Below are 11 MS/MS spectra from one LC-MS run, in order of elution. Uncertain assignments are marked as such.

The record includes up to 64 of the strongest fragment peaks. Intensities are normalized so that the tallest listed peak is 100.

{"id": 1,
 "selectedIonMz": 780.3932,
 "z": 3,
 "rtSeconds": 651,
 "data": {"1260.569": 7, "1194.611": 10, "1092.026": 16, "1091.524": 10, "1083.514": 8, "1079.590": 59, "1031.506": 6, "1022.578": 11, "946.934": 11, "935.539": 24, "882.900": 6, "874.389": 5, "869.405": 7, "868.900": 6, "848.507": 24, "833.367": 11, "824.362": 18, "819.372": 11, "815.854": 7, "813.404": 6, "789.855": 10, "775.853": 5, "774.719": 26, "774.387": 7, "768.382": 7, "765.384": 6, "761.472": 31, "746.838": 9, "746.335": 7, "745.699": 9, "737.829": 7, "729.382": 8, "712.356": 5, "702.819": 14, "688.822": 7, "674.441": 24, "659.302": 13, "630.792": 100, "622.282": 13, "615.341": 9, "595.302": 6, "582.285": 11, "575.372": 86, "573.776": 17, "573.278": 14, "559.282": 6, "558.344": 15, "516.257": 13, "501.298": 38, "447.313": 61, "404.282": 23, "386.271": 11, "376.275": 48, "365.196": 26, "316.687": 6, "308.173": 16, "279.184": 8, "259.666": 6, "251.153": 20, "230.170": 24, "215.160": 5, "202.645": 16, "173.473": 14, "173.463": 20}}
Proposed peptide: [TMT6plex]-RN[Deamidated]NNTSNNN[Deamidated]GSSSSVQAK[TMT6plex], probability 0.90 / [TMT6plex]-RNN[Deamidated]NTSNNN[Deamidated]GSSSSVQAK[TMT6plex], probability 0.05
The site of the modification is ambiguous.
PTMs: a TMT 6/10/11-plex tag on the N-terminus, deamidation on N2, deamidation on N9 and a TMT 6/10/11-plex tag on K18 | Precursor mass error: +2.7 ppm | Intensity explained: 80% | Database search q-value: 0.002 | Protein: Protein-lysine N-methyltransferase EFM4 (EFM4, G0S6J0) | Protein's organism: Chaetomium thermophilum | Residues whose order the peaks leave open: T5-N7
Labelled peaks (best match): y1 = 376.275, y2 = 447.313, y3 = 575.372, y4 = 674.441, y5 = 761.472, y6 = 848.507, y7 = 935.539, y8 = 1022.578, y9 = 1079.590, y10 = 1194.611, b1 = 386.271, b2 = 501.298, b2 2+ = 251.153, b3 = 615.341, b3 2+ = 308.173, b4 = 729.382, b4 2+ = 365.196, b7 = 1031.506, b7 2+ = 516.257, b8 2+ = 573.278, b9 = 1260.569, b9 2+ = 630.792, b10 2+ = 659.302, b11 2+ = 702.819, b12 2+ = 746.335, b13 2+ = 789.855, b14 2+ = 833.367, b15 2+ = 882.900, b16 2+ = 946.934, y3-NH3 = 558.344, b4-NH3 = 712.356, b5-NH3 = 813.404, b9-NH3 2+ = 622.282, b12-NH3 2+ = 737.829, b14-H2O 2+ = 824.362, b15-NH3 2+ = 874.389, prec-H2O 3+ = 774.387, prec-NH3 3+ = 774.719, whole tag = 230.170, b8 2+ isotope = 573.776, b12 2+ isotope = 746.838

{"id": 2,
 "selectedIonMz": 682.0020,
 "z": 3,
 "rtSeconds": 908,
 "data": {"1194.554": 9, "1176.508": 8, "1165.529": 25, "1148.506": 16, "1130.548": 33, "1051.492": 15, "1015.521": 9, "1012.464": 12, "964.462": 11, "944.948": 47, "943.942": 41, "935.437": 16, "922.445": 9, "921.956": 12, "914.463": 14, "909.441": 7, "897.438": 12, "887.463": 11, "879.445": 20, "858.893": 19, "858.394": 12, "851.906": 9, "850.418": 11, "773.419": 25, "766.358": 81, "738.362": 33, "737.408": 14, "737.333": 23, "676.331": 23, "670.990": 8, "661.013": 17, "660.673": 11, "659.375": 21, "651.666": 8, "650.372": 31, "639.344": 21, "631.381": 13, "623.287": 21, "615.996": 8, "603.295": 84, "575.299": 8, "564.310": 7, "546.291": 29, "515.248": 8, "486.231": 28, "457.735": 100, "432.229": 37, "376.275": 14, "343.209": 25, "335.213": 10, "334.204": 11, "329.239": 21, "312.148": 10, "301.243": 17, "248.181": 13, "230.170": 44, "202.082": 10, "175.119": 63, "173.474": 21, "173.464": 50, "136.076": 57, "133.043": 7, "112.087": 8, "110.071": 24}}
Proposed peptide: [TMT6plex]-VC[Carbamidomethyl]GLNNQN[Deamidated]C[Carbamidomethyl]SPARPAR, probability 0.99
PTMs: a TMT 6/10/11-plex tag on the N-terminus, carbamidomethylation on C2, deamidation on N8 and carbamidomethylation on C9 | Precursor mass error: -4.9 ppm | Intensity explained: 40% | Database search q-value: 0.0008 | Protein: Uncharacterized protein (CTHT_0015110, G0S1W9) | Protein's organism: Chaetomium thermophilum | Residues whose order the peaks leave open: C2-G3, C9-S10, P11-R13, P14-A15
Labelled peaks: y1 = 175.119, y3 = 343.209, y6 2+ = 334.204, y8 = 914.463, y8 2+ = 457.735, y9 2+ = 515.248, y15 2+ = 858.394, b1 = 329.239, b3 = 546.291, b4 = 659.375, b5 = 773.419, b6 = 887.463, b7 = 1015.521, b8 = 1130.548, y6-NH3 = 650.372, y7-NH3 = 737.408, y8-NH3 = 897.438, y9-NH3 = 1012.464, a1 = 301.243, a4 = 631.381, prec-NH3 3+ = 676.331, immonium R-NH3 = 112.087, immonium C(cam) = 133.043, whole tag = 230.170, y15 2+ isotope = 858.893

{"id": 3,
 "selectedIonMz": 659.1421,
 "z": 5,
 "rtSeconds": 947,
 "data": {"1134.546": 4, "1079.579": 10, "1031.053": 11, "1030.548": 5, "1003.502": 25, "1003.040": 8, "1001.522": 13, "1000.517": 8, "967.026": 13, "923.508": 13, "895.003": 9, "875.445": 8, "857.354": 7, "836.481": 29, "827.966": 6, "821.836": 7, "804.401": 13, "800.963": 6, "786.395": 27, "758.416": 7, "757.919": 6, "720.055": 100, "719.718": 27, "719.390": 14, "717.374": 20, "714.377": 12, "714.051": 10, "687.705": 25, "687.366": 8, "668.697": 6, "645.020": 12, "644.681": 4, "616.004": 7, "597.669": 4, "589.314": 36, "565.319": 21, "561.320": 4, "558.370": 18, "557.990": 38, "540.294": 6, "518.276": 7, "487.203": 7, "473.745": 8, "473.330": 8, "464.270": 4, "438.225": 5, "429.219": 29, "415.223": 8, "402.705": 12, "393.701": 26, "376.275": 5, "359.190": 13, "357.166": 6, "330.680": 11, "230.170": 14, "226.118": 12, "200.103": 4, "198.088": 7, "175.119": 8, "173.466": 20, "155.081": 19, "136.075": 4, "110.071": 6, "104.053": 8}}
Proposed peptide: [TMT6plex]-GGSSAAGSAAGMPGASGN[Deamidated]AQNQDK[TMT6plex]ERPK[TMT6plex] as its M+2 isotope, probability 0.75 / [TMT6plex]-GGSSAAGSAAGMPGASGNAQNQDK[TMT6plex]ERPK[TMT6plex] as its M+3 isotope, probability 0.15
A deamidated peptide is hard to tell from a heavier isotope of the unmodified one.
Protein: Sm domain-containing protein (CTHT_0011670, G0S0Y4) | Protein's organism: Chaetomium thermophilum
Labelled peaks (best match): y1 = 376.275, y2 = 473.330, y5 2+ = 558.370, y9 2+ = 800.963, y10 2+ = 836.481, y10 3+ = 557.990, y16 3+ = 719.390, b4 = 518.276, b5 = 589.314, b7 = 717.374, b8 = 804.401, b9 = 875.445, b11 = 1003.502, b12 = 1134.546, y10-NH3 2+ = 827.966, b8-H2O = 786.395, a5 = 561.320, internal AAG = 200.103, internal PGA = 226.118, immonium M = 104.053, whole tag = 230.170, y16 3+ isotope = 719.718, y16 3+ 2nd isotope = 720.055

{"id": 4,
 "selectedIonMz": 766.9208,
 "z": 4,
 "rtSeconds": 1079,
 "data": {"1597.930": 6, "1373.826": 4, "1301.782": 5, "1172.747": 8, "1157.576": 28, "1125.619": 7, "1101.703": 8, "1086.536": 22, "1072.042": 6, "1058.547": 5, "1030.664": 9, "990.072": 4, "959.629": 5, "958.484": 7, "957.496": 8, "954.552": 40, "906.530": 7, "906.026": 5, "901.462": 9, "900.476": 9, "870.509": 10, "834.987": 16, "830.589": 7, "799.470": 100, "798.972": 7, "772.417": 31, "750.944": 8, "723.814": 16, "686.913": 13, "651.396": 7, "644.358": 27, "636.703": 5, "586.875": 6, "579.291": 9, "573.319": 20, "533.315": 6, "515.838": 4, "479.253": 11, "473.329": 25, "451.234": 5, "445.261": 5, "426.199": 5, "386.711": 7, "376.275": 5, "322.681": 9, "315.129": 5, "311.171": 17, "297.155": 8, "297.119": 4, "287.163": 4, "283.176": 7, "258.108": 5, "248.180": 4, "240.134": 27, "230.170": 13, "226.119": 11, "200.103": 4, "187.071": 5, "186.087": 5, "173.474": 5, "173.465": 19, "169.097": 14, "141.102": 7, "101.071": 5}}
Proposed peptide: [TMT6plex]-SQQAQQGQ[Deamidated]APAAAPQAEAAAEK[TMT6plex]PK[TMT6plex], probability 0.65 / [TMT6plex]-SQQAQQ[Deamidated]GQAPAAAPQAEAAAEK[TMT6plex]PK[TMT6plex], probability 0.25
Protein: Polyadenylate-binding protein (CTHT_0042990, G0SAP2) | Protein's organism: Chaetomium thermophilum
Labelled peaks (best match): y1 = 376.275, y2 = 473.329, y3 = 830.589, y4 = 959.629, y5 = 1030.664, y5 2+ = 515.838, y6 = 1101.703, y7 = 1172.747, y7 2+ = 586.875, y8 = 1301.782, y8 2+ = 651.396, y9 2+ = 686.913, y10 2+ = 750.944, y11 = 1597.930, y11 2+ = 799.470, y11 3+ = 533.315, y12 2+ = 834.987, y13 2+ = 870.509, y14 2+ = 906.026, y15 2+ = 954.552, y15 3+ = 636.703, y16 2+ = 990.072, b2 = 445.261, b3 = 573.319, b4 = 644.358, b5 = 772.417, b6 = 900.476, b7 = 957.496, b8 = 1086.536, b9 = 1157.576, a8 = 1058.547, internal AP-CO = 141.102, internal AP = 169.097, internal QG = 186.087, internal GQ[Deamidated] = 187.071, internal QA = 200.103, internal PQ = 226.119, internal APA = 240.134, internal GQ[Deamidated]A = 258.108, internal APQ = 297.155, internal APAA = 311.171, internal QGQ[Deamidated] = 315.129, internal PQAE = 426.199, immonium Q = 101.071, whole tag = 230.170, y14 2+ isotope = 906.530

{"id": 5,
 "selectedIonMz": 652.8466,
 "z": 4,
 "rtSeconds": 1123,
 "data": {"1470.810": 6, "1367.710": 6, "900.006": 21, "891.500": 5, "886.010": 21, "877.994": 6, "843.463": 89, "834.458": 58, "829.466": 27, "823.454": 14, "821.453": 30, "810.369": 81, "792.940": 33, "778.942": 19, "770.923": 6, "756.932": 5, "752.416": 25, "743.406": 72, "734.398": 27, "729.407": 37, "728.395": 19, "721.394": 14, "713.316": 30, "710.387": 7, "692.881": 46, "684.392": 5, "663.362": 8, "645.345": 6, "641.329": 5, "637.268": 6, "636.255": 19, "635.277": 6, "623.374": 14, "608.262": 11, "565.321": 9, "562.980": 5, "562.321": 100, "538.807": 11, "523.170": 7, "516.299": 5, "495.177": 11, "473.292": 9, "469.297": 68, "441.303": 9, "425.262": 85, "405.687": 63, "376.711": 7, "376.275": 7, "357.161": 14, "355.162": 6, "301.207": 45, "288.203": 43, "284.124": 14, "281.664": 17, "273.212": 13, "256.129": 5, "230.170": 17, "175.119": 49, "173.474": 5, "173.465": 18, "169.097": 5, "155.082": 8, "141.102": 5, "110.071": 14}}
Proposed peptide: [TMT6plex]-APAPGEAPRPPNTVTIPC[Trioxidation]HHIR, probability 0.90
PTMs: a TMT 6/10/11-plex tag on the N-terminus and trioxidation on C18 | Precursor mass error: +1.2 ppm | Intensity explained: 78% | Protein: Putative woronin body protein (CTHT_0014000, G0S1L2) | Protein's organism: Chaetomium thermophilum | Residues whose order the peaks leave open: P2-A3, P4-G5, P8-R9, P10-N12
Labelled peaks: y1 = 175.119, y2 = 288.203, y3 = 425.262, y4 = 562.321, y4 2+ = 281.664, y5 = 713.316, y5 2+ = 357.161, y6 = 810.369, y6 2+ = 405.687, b1 = 301.207, b3 = 469.297, b5 = 623.374, b6 = 752.416, b7 = 823.454, b9 2+ = 538.807, b12 2+ = 692.881, b13 2+ = 743.406, b14 2+ = 792.940, b15 2+ = 843.463, b16 2+ = 900.006, b6-H2O = 734.398, b15-H2O 2+ = 834.458, b16-NH3 2+ = 891.500, a1 = 273.212, a3 = 441.303, internal PA-CO = 141.102, internal PG = 155.082, internal PA = 169.097, internal PGE = 284.124, internal APGE = 355.162, internal PC[Trioxidation]HH = 523.170, internal PC[Trioxidation]HHI = 636.255, internal PRPPNT = 663.362, immonium H = 110.071, whole tag = 230.170

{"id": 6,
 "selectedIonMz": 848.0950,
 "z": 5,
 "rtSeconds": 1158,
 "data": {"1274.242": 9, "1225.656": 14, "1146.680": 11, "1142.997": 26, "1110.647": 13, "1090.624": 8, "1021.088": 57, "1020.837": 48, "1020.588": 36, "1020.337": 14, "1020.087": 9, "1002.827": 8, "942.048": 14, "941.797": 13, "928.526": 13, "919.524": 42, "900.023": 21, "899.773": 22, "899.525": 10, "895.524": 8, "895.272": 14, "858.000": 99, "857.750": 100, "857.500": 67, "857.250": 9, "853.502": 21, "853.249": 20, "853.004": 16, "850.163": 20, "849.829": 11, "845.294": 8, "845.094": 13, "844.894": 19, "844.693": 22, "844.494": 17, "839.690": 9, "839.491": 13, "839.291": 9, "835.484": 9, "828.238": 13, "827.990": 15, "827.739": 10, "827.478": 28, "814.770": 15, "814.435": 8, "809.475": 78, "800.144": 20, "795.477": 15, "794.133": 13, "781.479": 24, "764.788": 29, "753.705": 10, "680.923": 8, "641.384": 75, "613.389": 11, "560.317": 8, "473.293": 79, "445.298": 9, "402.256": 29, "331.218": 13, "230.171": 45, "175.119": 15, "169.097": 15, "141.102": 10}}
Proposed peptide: [TMT6plex]-TAAPAPAPPK[TMT6plex]QEAPASPK[TMT6plex]PASK[TMT6plex]PAETPAVTLGNR as its M+1 isotope, probability 0.98
PTMs: a TMT 6/10/11-plex tag on the N-terminus, a TMT 6/10/11-plex tag on K10, a TMT 6/10/11-plex tag on K18 and a TMT 6/10/11-plex tag on K22 | Intensity explained: 53% | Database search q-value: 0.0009 | Protein: dihydrolipoyllysine-residue succinyltransferase (CTHT_0048180, G0SAX9) | Protein's organism: Chaetomium thermophilum | Residues whose order the peaks leave open: P4-A5, P6-A7, P9-K10, Q11-A13, P14-S16, P19-A20, S21-K22, P23-E25, P27-V29, T30-N33
Labelled peaks: y1 = 175.119, y5 = 560.317, y8 = 827.478, y9 = 928.526, y12 = 1225.656, y14 2+ = 835.484, y16 2+ = 919.524, y18 2+ = 1146.680, y18 3+ = 764.788, y21 2+ = 1274.242, y21 3+ = 849.829, y26 3+ = 1110.647, y27 3+ = 1142.997, b1 = 331.218, b2 = 402.256, b3 = 473.293, b5 = 641.384, b7 = 809.475, b10 2+ = 680.923, b17 2+ = 1021.088, b18 3+ = 800.144, a3 = 445.298, a5 = 613.389, a7 = 781.479, prec-NH3 5+ = 844.494, internal AP-CO = 141.102, internal AP = 169.097, whole tag = 230.171, prec-NH3 5+ isotope = 844.693, prec-NH3 5+ 2nd isotope = 844.894, prec-NH3 5+ 3rd isotope = 845.094, y21 3+ isotope = 850.163

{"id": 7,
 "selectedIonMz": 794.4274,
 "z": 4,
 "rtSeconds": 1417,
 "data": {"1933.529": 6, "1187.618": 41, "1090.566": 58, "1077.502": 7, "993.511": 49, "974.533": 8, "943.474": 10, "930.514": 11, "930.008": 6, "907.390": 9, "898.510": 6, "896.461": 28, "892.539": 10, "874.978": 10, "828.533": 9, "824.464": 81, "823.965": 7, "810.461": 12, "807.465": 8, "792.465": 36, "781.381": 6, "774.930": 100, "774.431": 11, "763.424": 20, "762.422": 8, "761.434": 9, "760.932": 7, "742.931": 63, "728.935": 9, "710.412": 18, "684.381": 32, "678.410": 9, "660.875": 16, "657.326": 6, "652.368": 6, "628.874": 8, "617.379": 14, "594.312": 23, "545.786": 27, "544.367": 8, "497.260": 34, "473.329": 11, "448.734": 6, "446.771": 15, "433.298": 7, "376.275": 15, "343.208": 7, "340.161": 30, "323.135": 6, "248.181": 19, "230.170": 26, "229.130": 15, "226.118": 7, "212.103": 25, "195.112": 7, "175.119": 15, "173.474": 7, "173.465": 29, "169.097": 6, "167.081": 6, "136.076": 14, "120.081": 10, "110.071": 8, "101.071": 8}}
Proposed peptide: [TMT6plex]-M[Oxidation]SAK[TMT6plex]PPFSVEVPNQPPPPDGHTTIR as its M+1 isotope, probability 0.95
PTMs: a TMT 6/10/11-plex tag on the N-terminus, oxidation on M1 and a TMT 6/10/11-plex tag on K4 | Intensity explained: 61% | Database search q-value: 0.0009 | Protein: AMP-dependent synthetase/ligase domain-containing protein (CTHT_0030170, G0S3P9) | Protein's organism: Chaetomium thermophilum | Residues whose order the peaks leave open: M1-K4, P5-S8, P12-N13, P18-D19, G20-I24
Labelled peaks: y1 = 175.119, y6 = 684.381, y8 = 896.461, y8 2+ = 448.734, y9 = 993.511, y9 2+ = 497.260, y10 = 1090.566, y10 2+ = 545.786, y11 = 1187.618, y11 2+ = 594.312, b4 = 892.539, b4 2+ = 446.771, b8 2+ = 660.875, b9 2+ = 710.412, b10 2+ = 774.930, b11 2+ = 824.464, b13 2+ = 930.008, b4-CH4SO = 828.533, internal PP = 195.112, internal PN = 212.103, internal QP = 226.118, internal PNQ = 340.161, internal PPFSVE = 657.326, immonium Q = 101.071, immonium H = 110.071, immonium F = 120.081, whole tag = 230.170, b13 2+ isotope = 930.514

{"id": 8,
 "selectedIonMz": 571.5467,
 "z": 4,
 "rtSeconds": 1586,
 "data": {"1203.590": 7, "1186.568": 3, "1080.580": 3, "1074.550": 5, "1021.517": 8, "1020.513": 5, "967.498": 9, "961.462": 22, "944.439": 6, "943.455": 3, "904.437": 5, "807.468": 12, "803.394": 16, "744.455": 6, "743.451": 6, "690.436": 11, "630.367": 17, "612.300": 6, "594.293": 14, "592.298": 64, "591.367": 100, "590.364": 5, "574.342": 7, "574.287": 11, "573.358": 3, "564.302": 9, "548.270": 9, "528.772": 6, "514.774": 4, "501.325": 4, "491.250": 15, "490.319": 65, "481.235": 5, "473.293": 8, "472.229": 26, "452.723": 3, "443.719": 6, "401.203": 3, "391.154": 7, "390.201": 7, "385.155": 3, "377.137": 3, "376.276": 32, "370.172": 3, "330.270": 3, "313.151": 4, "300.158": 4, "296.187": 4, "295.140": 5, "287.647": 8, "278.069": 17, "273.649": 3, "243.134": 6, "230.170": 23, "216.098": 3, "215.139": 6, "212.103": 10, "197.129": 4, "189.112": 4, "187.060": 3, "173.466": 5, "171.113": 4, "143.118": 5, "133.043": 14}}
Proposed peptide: [TMT6plex]-C[Carbamidomethyl]TTPNTGIEIC[Carbamidomethyl]N[Deamidated]VTNK[TMT6plex] as its M+2 isotope, probability 0.70 / [TMT6plex]-C[Carbamidomethyl]TTPNTGIEIC[Carbamidomethyl]NVTNK[TMT6plex] as its M+3 isotope, probability 0.20
A deamidated peptide is hard to tell from a heavier isotope of the unmodified one.
Protein: C3H1-type domain-containing protein (CTHT_0018490, G0S2U2) | Protein's organism: Chaetomium thermophilum
Labelled peaks (best match): y1 = 376.276, y2 = 490.319, y3 = 591.367, y3 2+ = 296.187, y4 = 690.436, b1 = 390.201, b2 = 491.250, b3 = 592.298, b5 = 803.394, b6 = 904.437, b7 = 961.462, b8 = 1074.550, b9 = 1203.590, y2-NH3 = 473.293, y3-H2O = 573.358, y3-NH3 = 574.342, b3-H2O = 574.287, b7-H2O = 943.455, b7-NH3 = 944.439, b9-NH3 = 1186.568, a3 = 564.302, internal GI-CO = 143.118, internal GI = 171.113, internal PN = 212.103, internal IE-CO = 215.139, internal NT = 216.098, internal IE = 243.134, internal TPN-H2O = 295.140, internal TTP = 300.158, internal TPN = 313.151, internal PNTG = 370.172, internal TGIE = 401.203, internal PNTGIE = 612.300, immonium C(cam) = 133.043, whole tag = 230.170

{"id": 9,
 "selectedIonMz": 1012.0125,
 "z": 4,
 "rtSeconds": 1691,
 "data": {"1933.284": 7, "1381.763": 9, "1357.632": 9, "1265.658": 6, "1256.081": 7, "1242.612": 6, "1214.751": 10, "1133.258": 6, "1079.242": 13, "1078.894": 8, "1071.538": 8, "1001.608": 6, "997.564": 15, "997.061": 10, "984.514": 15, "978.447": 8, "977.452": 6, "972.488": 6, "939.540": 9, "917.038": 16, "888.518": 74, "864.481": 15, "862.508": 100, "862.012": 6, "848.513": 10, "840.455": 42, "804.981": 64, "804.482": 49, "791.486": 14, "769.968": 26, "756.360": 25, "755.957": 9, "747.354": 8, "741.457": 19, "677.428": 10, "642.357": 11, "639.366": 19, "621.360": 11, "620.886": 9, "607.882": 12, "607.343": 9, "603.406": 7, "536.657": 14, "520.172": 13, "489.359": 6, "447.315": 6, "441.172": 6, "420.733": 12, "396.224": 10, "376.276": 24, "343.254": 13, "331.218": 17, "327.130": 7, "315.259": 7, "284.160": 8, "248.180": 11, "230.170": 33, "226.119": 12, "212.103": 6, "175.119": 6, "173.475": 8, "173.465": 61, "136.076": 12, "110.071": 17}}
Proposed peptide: [TMT6plex]-TPPNPQPAN[Deamidated]NNDHLVQSDDPEHPANLIPALC[Carbamidomethyl]AK[TMT6plex] as its M+1 isotope, probability 0.40 / [TMT6plex]-TPPNPQPANNN[Deamidated]DHLVQSDDPEHPAN[Deamidated]LIPALC[Carbamidomethyl]AK[TMT6plex], probability 0.10 / [TMT6plex]-TPPNPQPANN[Deamidated]NDHLVQSDDPEHPAN[Deamidated]LIPALC[Carbamidomethyl]AK[TMT6plex], probability 0.10 / [TMT6plex]-TPPNPQPANNNDHLVQSDDPEHPAN[Deamidated]LIPALC[Carbamidomethyl]AK[TMT6plex] as its M+1 isotope, probability 0.05
Labelled peaks (best match): y1 = 376.276, y2 = 447.315, y3 = 607.343, y6 = 888.518, y7 = 1001.608, b1 = 331.218, b4 = 639.366, b6 = 864.481, b21 2+ = 1256.081, b25 3+ = 977.452, b4-H2O = 621.360, internal PANL = 396.224, immonium H = 110.071, whole tag = 230.170

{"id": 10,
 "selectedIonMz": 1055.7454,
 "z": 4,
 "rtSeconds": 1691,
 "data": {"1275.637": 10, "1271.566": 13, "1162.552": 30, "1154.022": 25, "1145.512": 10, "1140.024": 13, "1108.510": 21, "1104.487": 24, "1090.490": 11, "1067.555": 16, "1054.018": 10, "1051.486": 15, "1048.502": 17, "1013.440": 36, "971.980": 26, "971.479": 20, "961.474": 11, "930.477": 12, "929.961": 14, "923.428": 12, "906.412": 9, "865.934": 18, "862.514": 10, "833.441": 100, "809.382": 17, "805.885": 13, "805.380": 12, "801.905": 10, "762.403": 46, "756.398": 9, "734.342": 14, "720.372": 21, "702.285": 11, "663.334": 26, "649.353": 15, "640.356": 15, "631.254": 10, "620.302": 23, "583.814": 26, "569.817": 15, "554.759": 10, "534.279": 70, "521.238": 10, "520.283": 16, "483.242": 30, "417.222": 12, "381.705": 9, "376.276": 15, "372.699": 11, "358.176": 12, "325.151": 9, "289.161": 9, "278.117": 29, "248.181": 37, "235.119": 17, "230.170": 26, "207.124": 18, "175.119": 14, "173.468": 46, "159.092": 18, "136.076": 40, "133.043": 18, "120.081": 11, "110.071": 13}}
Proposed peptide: [TMT6plex]-AC[Carbamidomethyl]TTVAPHVLC[Carbamidomethyl]YQQTFWNSN[Deamidated]GNYINSNLNHGHNR as its M+2 isotope, probability 0.85
PTMs: a TMT 6/10/11-plex tag on the N-terminus, carbamidomethylation on C2, carbamidomethylation on C11 and deamidation on N20 | Intensity explained: 63% | Protein: Glucoamylase (CTHT_0002240, G0RZA2) | Protein's organism: Chaetomium thermophilum | Residues whose order the peaks leave open: A1-T4, P7-H8, T15-F16, W17-N18, S19-N20, G21-Y23, N27-L28, G31-H32
Labelled peaks: y1 = 175.119, y2 = 289.161, y4 = 483.242, y5 = 620.302, y6 = 734.342, y8 = 961.474, y9 = 1048.502, y10 = 1162.552, y11 = 1275.637, y14 2+ = 805.380, y16 2+ = 906.412, b4 = 663.334, b5 = 762.403, b6 = 833.441, b8 = 1067.555, b8 2+ = 534.279, b9 2+ = 583.814, b10 2+ = 640.356, b11 2+ = 720.372, b12 2+ = 801.905, b13 2+ = 865.934, b14 2+ = 929.961, b16 2+ = 1054.018, y10-NH3 = 1145.512, b15-H2O 2+ = 971.479, b15-NH3 2+ = 971.980, internal PH-CO = 207.124, internal PH = 235.119, internal YQQT = 521.238, immonium H = 110.071, immonium F = 120.081, immonium C(cam) = 133.043, immonium Y = 136.076, immonium W = 159.092, whole tag = 230.170, y14 2+ isotope = 805.885

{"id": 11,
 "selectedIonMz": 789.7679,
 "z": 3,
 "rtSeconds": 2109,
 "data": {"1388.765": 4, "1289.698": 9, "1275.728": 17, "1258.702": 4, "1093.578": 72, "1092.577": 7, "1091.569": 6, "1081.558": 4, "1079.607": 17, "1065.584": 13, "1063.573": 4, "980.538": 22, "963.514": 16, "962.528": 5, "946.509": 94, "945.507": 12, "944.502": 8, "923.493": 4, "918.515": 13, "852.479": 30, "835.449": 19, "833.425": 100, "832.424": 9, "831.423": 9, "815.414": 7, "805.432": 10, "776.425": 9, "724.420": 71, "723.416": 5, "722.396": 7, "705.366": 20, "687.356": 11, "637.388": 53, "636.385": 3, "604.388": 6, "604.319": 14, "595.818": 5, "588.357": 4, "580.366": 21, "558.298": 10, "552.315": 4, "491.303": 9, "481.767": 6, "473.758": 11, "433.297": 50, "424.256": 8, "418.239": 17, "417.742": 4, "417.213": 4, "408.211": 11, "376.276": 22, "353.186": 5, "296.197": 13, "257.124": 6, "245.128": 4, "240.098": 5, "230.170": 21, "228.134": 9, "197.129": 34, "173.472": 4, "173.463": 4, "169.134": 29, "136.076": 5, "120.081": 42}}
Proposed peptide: [TMT6plex]-AN[Deamidated]WTQLFPVVQQSGFGK[TMT6plex] as its M+1 isotope, probability 0.70 / [TMT6plex]-ANWTQ[Deamidated]LFPVVQQSGFGK[TMT6plex] as its M+1 isotope, probability 0.20
Protein: Copper acquisition factor BIM1-like domain-containing protein (CTHT_0039950, G0S8Q3) | Protein's organism: Chaetomium thermophilum
Labelled peaks (best match): y1 = 376.276, y2 = 433.297, y3 = 580.366, y4 = 637.388, y5 = 724.420, y6 = 852.479, y7 = 980.538, y8 = 1079.607, y10 = 1275.728, b5 = 831.423, b6 = 944.502, b7 = 1091.569, y6-NH3 = 835.449, y6-H2O 2+ = 417.742, y7-H2O = 962.528, y7-NH3 = 963.514, y7-H2O 2+ = 481.767, y10-NH3 = 1258.702, a7 = 1063.573, internal PVV = 296.197, internal PVVQ = 424.256, internal PVVQQ = 552.315, immonium F = 120.081, whole tag = 230.170, b5 isotope = 832.424, b6 isotope = 945.507, b7 isotope = 1092.577

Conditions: Sample from Thermochaetoides thermophila. The sample: strain: CGMCC 3.17990; material: mycelium; medium: CCM medium; time: 3 days growth; temperature: 30, 50 and 55 °C mixed in one TMT set; fraction: 4. Peptides were produced with trypsin as the protease. Instrument: Q Exactive Plus; fragmentation: HCD.